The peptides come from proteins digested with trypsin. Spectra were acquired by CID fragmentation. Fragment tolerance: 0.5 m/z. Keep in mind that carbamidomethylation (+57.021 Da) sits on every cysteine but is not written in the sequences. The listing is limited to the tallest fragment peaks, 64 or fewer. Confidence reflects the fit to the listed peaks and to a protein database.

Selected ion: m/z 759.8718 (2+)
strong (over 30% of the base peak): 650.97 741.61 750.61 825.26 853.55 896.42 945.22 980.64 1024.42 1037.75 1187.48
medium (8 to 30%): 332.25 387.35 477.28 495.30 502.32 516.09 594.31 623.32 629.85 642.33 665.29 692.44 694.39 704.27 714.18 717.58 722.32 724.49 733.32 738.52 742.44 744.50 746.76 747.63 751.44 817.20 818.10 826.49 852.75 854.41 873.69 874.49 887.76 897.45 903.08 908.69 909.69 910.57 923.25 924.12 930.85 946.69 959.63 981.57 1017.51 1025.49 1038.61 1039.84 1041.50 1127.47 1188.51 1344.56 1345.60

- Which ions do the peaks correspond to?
  387.35 [y3], 502.32 [y4], 665.29 [y5], 825.26 [y6], 896.42 [y7], 1024.42 [y8], 1187.48 [y9], 594.31 [y9^2+], 650.97 [y10^2+], 724.49 [y11^2+], 332.25 [b3], 495.30 [b4], 623.32 [b5], 694.39 [b6], 1017.51 [b8], 1344.56 [b11], 477.28 [b4-H2O], 750.61 [parent-H2O^2+], 897.45 [y7 isotope], 1025.49 [y8 isotope], 1188.51 [y9 isotope], 1345.60 [b11 isotope]

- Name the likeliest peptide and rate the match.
  AFLYQACYDLVR, probability 99%